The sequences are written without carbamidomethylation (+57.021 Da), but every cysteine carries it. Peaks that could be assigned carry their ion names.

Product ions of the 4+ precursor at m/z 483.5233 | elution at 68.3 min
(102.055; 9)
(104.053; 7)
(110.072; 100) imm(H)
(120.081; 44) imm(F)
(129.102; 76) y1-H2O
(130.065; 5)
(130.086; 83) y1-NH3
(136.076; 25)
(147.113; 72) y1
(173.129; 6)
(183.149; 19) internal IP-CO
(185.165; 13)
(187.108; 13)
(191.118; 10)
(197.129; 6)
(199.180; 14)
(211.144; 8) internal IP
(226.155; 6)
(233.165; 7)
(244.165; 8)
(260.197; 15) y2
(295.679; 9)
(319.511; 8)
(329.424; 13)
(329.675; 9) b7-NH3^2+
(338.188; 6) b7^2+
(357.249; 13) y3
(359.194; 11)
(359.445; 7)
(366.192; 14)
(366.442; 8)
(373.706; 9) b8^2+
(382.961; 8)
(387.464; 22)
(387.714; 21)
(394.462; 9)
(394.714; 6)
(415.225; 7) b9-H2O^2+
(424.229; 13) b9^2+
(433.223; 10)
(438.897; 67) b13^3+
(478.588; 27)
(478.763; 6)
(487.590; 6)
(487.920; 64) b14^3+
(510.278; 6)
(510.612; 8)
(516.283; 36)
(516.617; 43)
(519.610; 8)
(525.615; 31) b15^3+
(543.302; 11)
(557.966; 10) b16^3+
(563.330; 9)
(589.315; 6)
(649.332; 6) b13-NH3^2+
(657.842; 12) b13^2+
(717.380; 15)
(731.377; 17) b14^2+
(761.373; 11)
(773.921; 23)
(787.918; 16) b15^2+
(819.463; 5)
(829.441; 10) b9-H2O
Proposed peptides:
1. HGRPGIGATHSSRFIPLK	strong, 90%
Formula: C86H139N29O22 | Error: -0.4 ppm | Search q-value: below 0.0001 | Neutral mass: 1930.064 Da | Residues whose order the peaks leave open: H1-G7, H10-R13

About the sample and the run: The biological material was derived from Mus musculus. Sample details: fraction: SAX fraction pH 11. The proteins were cleaved with trypsin. Fragment ions were generated by HCD.